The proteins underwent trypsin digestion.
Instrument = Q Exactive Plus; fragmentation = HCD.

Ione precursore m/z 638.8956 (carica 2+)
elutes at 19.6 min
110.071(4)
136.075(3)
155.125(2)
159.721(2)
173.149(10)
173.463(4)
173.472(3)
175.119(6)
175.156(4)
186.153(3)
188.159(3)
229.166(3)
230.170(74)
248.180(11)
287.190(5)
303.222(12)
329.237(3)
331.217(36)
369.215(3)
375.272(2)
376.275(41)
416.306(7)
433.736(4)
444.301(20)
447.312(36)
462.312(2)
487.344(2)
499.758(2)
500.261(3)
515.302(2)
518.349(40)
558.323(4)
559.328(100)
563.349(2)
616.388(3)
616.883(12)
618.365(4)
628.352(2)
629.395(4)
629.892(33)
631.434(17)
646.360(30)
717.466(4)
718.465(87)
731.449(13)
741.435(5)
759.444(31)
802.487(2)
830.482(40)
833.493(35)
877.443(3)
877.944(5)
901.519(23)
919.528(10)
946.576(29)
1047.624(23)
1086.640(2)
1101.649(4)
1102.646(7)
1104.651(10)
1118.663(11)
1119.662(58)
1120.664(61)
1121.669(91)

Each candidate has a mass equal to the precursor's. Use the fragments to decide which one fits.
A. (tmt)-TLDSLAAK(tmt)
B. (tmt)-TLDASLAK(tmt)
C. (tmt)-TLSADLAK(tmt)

The peptide is (tmt)-TLDSLAAK(tmt) (A).

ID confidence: 0.99
Labelled peaks: y1 (376.28), y2 (447.31), y3 (518.35), y4 (631.43), y5 (718.47), y6 (833.49), y7 (946.58), b1 (331.22), b2 (444.30), b3 (559.33), b4 (646.36), b5 (759.44), b6 (830.48), b7 (901.52), b4-18 (628.35), b5-18 (741.44), a1 (303.22), a2 (416.31), a4 (618.37), a5 (731.45), a6 (802.49), precursor-18^2 (629.89), whole tag (230.17)